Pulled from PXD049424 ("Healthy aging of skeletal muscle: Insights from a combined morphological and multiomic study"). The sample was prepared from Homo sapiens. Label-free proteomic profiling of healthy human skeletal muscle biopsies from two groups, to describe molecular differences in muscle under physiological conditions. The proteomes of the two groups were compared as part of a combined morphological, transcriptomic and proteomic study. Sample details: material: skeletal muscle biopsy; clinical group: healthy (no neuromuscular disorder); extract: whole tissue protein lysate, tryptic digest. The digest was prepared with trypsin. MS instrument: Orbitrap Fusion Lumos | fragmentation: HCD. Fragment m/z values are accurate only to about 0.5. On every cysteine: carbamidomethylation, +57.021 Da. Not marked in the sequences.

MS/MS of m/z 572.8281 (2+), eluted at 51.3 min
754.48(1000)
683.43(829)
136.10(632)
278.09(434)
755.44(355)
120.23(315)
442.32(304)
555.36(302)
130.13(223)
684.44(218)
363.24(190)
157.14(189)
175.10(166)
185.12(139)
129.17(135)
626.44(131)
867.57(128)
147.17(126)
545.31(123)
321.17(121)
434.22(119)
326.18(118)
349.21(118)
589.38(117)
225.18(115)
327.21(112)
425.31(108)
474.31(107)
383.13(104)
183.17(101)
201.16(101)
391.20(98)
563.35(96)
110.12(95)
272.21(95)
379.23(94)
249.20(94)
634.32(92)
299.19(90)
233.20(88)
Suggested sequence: GGYIAGALPGLR - confident
Theoretical neutral mass: 1143.6400 Da
Mass error: +1.4 ppm
Intensity explained: 64%
Bond coverage: 7 of 11
Residues the ladder does not order: G1-Y3, P9-L11
Ions assigned:
- y1, 175.10
- y4, 442.32
- y5, 555.36
- y6, 626.44
- y7, 683.43
- y8, 754.48
- y9, 867.57
- b3, 278.09
- b4, 391.20
- y1-H2O, 157.14
- y4-NH3, 425.31
- a4, 363.24
- a5, 434.22
- imm. Y, 136.10
- y7 M+1, 684.44
- y8 M+1, 755.44